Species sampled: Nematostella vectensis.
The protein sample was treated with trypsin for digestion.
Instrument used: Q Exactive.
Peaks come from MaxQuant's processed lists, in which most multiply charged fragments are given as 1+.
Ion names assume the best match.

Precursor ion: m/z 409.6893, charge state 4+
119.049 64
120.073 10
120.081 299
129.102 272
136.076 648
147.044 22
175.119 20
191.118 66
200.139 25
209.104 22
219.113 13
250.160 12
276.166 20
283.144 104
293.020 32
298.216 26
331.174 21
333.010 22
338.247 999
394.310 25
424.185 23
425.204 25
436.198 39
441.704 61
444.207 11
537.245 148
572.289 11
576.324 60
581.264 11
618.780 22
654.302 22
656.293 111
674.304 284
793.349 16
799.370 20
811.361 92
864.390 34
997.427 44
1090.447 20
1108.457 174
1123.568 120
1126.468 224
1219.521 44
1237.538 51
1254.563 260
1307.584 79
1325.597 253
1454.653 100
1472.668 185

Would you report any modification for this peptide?
Yes. Present: carbamidomethylation on C11.

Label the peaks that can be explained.
y1 +R = 175.12; y2 +T = 276.17; y3 +C[Carbamidomethyl] = 436.20; y4 +T = 537.25; y5 +H = 674.30; y6 +H = 811.36; y7++ +A = 441.70; y8 +D = 997.43; y9 +E = 1126.47; y10 +K = 1254.56; y11 +A = 1325.60; y12 +F = 1472.67; y5-H2O = 656.29; y6-H2O = 793.35; y7-H2O = 864.39; y9-H2O = 1108.46; y10-NH3 = 1237.54; y10-H2O++ = 618.78; y11-H2O = 1307.58; y11-H2O++ = 654.30; y12-H2O = 1454.65; a2 = 283.14; internal FA-CO = 191.12; internal AK = 200.14; internal AH = 209.10; internal FA = 219.11; internal AKED = 444.21; immonium F = 120.08; immonium Y = 136.08

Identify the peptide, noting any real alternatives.
YFAKEDAHHTC[Carbamidomethyl]TR
Est. probability: 99%
Runners-up: none found

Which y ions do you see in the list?
y1, y2, y3, y4, y5, y6, y7, y8, y9, y10, y11 and y12.

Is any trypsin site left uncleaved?
Yes; the enzyme missed 1, after K4.